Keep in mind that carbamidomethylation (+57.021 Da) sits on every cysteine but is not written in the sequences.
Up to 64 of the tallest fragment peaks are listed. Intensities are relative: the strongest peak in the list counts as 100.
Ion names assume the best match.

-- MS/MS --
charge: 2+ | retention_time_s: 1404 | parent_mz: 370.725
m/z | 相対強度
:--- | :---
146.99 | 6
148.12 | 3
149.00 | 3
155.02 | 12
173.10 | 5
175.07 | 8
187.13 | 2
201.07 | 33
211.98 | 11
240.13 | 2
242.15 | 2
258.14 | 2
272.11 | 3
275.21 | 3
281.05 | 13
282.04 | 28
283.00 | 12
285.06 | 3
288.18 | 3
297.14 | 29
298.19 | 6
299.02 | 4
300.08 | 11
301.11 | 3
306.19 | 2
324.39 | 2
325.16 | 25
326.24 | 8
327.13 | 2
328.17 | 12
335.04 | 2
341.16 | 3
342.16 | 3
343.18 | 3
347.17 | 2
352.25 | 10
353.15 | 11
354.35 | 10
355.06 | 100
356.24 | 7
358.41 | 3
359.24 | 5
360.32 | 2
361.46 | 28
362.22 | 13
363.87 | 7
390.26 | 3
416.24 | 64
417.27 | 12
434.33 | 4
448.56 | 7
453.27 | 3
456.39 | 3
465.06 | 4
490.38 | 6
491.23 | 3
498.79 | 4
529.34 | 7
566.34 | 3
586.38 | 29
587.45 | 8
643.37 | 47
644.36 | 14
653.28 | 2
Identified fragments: y(1) +R at 175.07 | y(2) +I at 288.18 | y(3) +A at 359.24 | y(4) +G at 416.24 | y(5) +I at 529.34 | y(6) +G at 586.38 | y(7) +G at 643.37 | b(2) +PG at 155.02 | b(3) +G at 211.98 | b(4) +I at 325.16 | b(6) +GA at 453.27 | b(7) +I at 566.34 | y(3)-NH3 at 342.16 | a(4) at 297.14 | y(4) M+1 at 417.27 | y(6) M+1 at 587.45 | y(7) M+1 at 644.36
Top candidate: PGGIGAIR
Conf.: 0.99
Modified residues: none
Formula: C32H57N11O9
Theoretical neutral mass: 739.4341 Da
Share of listed intensity explained: 41%
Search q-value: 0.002
Measured neutral mass: 739.435 Da
Specificity: one end was not made by the enzyme
Residues the ladder does not order: none

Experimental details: Sample: Mycobacterium tuberculosis variant bovis BCG. Sample conditions: strain: BCG; material: membrane vesicles; extract: SDS-PAGE in-gel tryptic digest. Peptides were produced with trypsin as the protease. The spectra were recorded on LTQ Orbitrap Velos Pro. MS2 resolution: low (0.5 m/z tolerance).